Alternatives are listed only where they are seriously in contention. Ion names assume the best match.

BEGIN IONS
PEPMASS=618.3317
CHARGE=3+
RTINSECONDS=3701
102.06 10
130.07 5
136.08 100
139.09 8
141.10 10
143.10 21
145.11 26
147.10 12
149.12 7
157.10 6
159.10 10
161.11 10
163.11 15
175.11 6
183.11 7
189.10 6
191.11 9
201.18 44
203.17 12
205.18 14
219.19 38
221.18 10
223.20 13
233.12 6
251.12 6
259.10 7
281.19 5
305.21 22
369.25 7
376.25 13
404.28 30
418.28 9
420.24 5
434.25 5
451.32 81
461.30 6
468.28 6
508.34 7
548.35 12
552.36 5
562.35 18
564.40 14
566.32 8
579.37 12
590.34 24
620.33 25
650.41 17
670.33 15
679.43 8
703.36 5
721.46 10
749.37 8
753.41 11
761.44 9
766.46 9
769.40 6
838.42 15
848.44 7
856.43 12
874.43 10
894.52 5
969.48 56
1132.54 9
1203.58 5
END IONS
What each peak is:
* 305.21 = intact tag
* 404.28 = b1
* 451.32 = y1
* 461.30 = b2
* 562.35 = a3
* 579.37 = y2
* 590.34 = b3
* 650.41 = y3
* 721.46 = y4
* 753.41 = b4
* 969.48 = b6
* 1132.54 = b7
* 1203.58 = b8
ID: (itraq8)-VGEYTDYAAQK(itraq8) (near certain, 99%)
Modified residues: an iTRAQ 8-plex tag on the N-terminus and an iTRAQ 8-plex tag on K11; Explained intensity: 32%; Bonds covered: 9 of 10; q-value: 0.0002; Order taken from the database: T5-D6

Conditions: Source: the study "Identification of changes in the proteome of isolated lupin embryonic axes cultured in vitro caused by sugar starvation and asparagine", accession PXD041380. The study covers Lupinus albus and Lupinus mutabilis. Sample details: material: embryonic axes; time: 96 h in vitro culture; medium: Heller medium. Protease used: trypsin. Spectrometer: Q Exactive.